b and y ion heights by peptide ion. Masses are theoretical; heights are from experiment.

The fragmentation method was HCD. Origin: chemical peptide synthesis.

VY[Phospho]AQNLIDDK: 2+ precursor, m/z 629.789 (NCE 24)
147.11 Th, 8 <y1+>
262.14 Th, 25 <y2+>
343.11 Th, 84 <b2+>
377.17 Th, 41 <y3+>
414.14 Th, 22 <b3+>
490.25 Th, 27 <y4+>
542.20 Th, 20 <b4+>
580.26 Th, 5 <y9++>
603.33 Th, 14 <y5+>
656.24 Th, 11 <b5+>
717.38 Th, 33 <y6+>
769.33 Th, 21 <b6+>
845.44 Th, 18 <y7+>
882.41 Th, 14 <b7+>
916.47 Th, 100 <y8+>
997.44 Th, 7 <b8+>
1112.47 Th, 5 <b9+>
1159.50 Th, 38 <y9+>

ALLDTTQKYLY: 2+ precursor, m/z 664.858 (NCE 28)
182.08 Th, 100 <y1+>
185.13 Th, 99 <b2+>
295.17 Th, 44 <y2+>
298.21 Th, 21 <b3+>
413.24 Th, 13 <b4+>
436.25 Th, 21 <b8++>
458.23 Th, 2 <y3+>
458.74 Th, 2 <y7++>
514.29 Th, 8 <b5+>
517.78 Th, 13 <b9++>
572.80 Th, 6 <y9++>
586.32 Th, 14 <y4+>
615.33 Th, 3 <b6+>
714.38 Th, 7 <y5+>
743.39 Th, 10 <b7+>
815.43 Th, 11 <y6+>
871.49 Th, 24 <b8+>
916.48 Th, 13 <y7+>
1031.50 Th, 27 <y8+>
1034.55 Th, 59 <b9+>
1144.59 Th, 19 <y9+>
1147.64 Th, 25 <b10+>

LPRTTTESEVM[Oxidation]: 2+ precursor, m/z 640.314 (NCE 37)
166.05 Th, 100 <y1+>
265.12 Th, 33 <y2+>
367.25 Th, 4 <b3+>
468.29 Th, 1 <b4+>
569.34 Th, 3 <b5+>
670.39 Th, 5 <b6+>
799.43 Th, 23 <b7+>
886.46 Th, 18 <b8+>
1015.51 Th, 93 <b9+>
1114.57 Th, 9 <b10+>

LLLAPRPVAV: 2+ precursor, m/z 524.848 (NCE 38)
118.09 Th, 4 <y1+>
189.12 Th, 3 <y2+>
227.18 Th, 53 <b2+>
319.70 Th, 2 <y6++>
340.26 Th, 7 <b3+>
385.24 Th, 9 <y4+>
411.30 Th, 1 <b4+>
541.35 Th, 3 <y5+>
638.40 Th, 75 <y6+>
709.44 Th, 52 <y7+>
822.52 Th, 100 <y8+>
931.61 Th, 1 <b9+>
935.60 Th, 10 <y9+>

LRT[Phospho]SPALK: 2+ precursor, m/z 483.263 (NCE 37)
147.11 Th, 100 <y1+>
260.20 Th, 34 <y2+>
270.19 Th, 13 <b2+>
318.15 Th, 8 <b5++>
331.23 Th, 6 <y3+>
353.67 Th, 2 <b6++>
426.72 Th, 3 <y7++>
428.29 Th, 11 <y4+>
451.21 Th, 13 <b3+>
515.32 Th, 7 <y5+>
538.24 Th, 13 <b4+>
635.29 Th, 2 <b5+>
706.33 Th, 79 <b6+>
819.41 Th, 15 <b7+>

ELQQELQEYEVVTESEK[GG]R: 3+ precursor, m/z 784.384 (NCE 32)
175.12 Th, 7 <y1+>
243.13 Th, 4 <b2+>
371.19 Th, 17 <b3+>
417.26 Th, 15 <y2+>
432.21 Th, 4 <y6++>
481.75 Th, 3 <y7++>
499.25 Th, 9 <b4+>
546.30 Th, 8 <y3+>
628.29 Th, 12 <b5+>
633.33 Th, 38 <y4+>
677.34 Th, 1 <y10++>
741.38 Th, 7 <b6+>
762.37 Th, 39 <y5+>
863.42 Th, 100 <y6+>
869.44 Th, 5 <b7+>
962.49 Th, 61 <y7+>
998.48 Th, 12 <b8+>
1061.56 Th, 25 <y8+>
1161.54 Th, 3 <b9+>
1190.60 Th, 16 <y9+>
1290.58 Th, 4 <b10+>
1353.66 Th, 10 <y10+>
1482.71 Th, 7 <y11+>
1610.77 Th, 2 <y12+>

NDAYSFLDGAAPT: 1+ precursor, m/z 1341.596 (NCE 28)
217.12 Th, 31 <y2+>
230.08 Th, 14 <b2+>
288.16 Th, 9 <y3+>
301.11 Th, 54 <b3+>
464.18 Th, 42 <b4+>
551.21 Th, 24 <b5+>
644.33 Th, 34 <y7+>
698.28 Th, 37 <b6+>
811.36 Th, 41 <b7+>
878.43 Th, 7 <y9+>
926.39 Th, 43 <b8+>
983.41 Th, 32 <b9+>
1041.49 Th, 2 <y10+>
1054.45 Th, 100 <b10+>
1125.48 Th, 98 <b11+>
1222.54 Th, 2 <b12+>

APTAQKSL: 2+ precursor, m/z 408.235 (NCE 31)
132.10 Th, 23 <y1+>
169.10 Th, 43 <b2+>
219.13 Th, 29 <y2+>
270.14 Th, 11 <b3+>
347.23 Th, 54 <y3+>
372.72 Th, 100 <y7++>
475.29 Th, 29 <y4+>
546.32 Th, 38 <y5+>
647.37 Th, 77 <y6+>
684.37 Th, 7 <b7+>
744.43 Th, 11 <y7+>

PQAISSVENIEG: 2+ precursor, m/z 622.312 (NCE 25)
205.08 Th, 24 <y2+>
226.12 Th, 6 <b2+>
297.16 Th, 12 <b3+>
410.24 Th, 24 <b4+>
497.27 Th, 15 <b5+>
584.30 Th, 15 <b6+>
683.37 Th, 25 <b7+>
812.41 Th, 30 <b8+>
926.46 Th, 100 <b9+>
1039.54 Th, 30 <b10+>

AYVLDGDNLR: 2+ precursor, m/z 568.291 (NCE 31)
175.12 Th, 9 <y1+>
235.11 Th, 86 <b2+>
288.20 Th, 3 <y2+>
334.18 Th, 36 <b3+>
401.71 Th, 2 <y7++>
402.25 Th, 8 <y3+>
447.26 Th, 2 <b4+>
451.24 Th, 4 <y8++>
517.27 Th, 4 <y4+>
532.77 Th, 1 <y9++>
574.29 Th, 39 <y5+>
689.32 Th, 80 <y6+>
802.41 Th, 100 <y7+>
901.47 Th, 49 <y8+>

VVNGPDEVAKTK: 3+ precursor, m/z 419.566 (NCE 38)
147.11 Th, 51 <y1+>
199.14 Th, 42 <b2+>
248.16 Th, 100 <y2+>
313.19 Th, 5 <b3+>
370.21 Th, 4 <b4+>
376.26 Th, 50 <y3+>
444.25 Th, 39 <y8++>
447.29 Th, 95 <y4+>
472.76 Th, 17 <y9++>
546.36 Th, 60 <y5+>
675.40 Th, 43 <y6+>
790.43 Th, 81 <y7+>
887.48 Th, 23 <y8+>
944.50 Th, 15 <y9+>

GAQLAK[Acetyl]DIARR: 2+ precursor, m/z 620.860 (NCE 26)
129.07 Th, 11 <b2+>
175.12 Th, 49 <y1+>
257.12 Th, 44 <b3+>
370.21 Th, 20 <b4+>
402.26 Th, 4 <y3+>
436.26 Th, 13 <y7++>
441.25 Th, 28 <b5+>
492.80 Th, 18 <y8++>
515.34 Th, 100 <y4+>
556.83 Th, 16 <y9++>
611.35 Th, 20 <b6+>
630.37 Th, 15 <y5+>
726.38 Th, 54 <b7+>
800.47 Th, 9 <y6+>
871.51 Th, 13 <y7+>
984.59 Th, 4 <y8+>
1066.60 Th, 43 <b10+>

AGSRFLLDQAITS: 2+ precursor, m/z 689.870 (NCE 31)
106.05 Th, 3 <y1+>
129.07 Th, 2 <b2+>
207.10 Th, 72 <y2+>
216.10 Th, 2 <b3+>
320.18 Th, 5 <y3+>
372.20 Th, 5 <b4+>
373.22 Th, 4 <b7++>
494.76 Th, 58 <b9++>
519.27 Th, 5 <b5+>
530.28 Th, 45 <b10++>
586.82 Th, 2 <b11++>
632.35 Th, 16 <b6+>
637.35 Th, 20 <b12++>
745.44 Th, 26 <b7+>
860.46 Th, 39 <b8+>
988.52 Th, 27 <b9+>
1059.56 Th, 100 <b10+>
1172.64 Th, 43 <b11+>

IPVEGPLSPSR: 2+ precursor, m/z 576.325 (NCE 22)
211.14 Th, 10 <b2+>
310.21 Th, 7 <b3+>
359.20 Th, 4 <y3+>
439.26 Th, 9 <b4+>
446.24 Th, 3 <y4+>
471.26 Th, 5 <y9++>
496.28 Th, 5 <b5+>
519.78 Th, 100 <y10++>
656.37 Th, 9 <y6+>
706.41 Th, 1 <b7+>
713.39 Th, 15 <y7+>
793.45 Th, 2 <b8+>
842.44 Th, 12 <y8+>
941.51 Th, 10 <y9+>
1038.56 Th, 3 <y10+>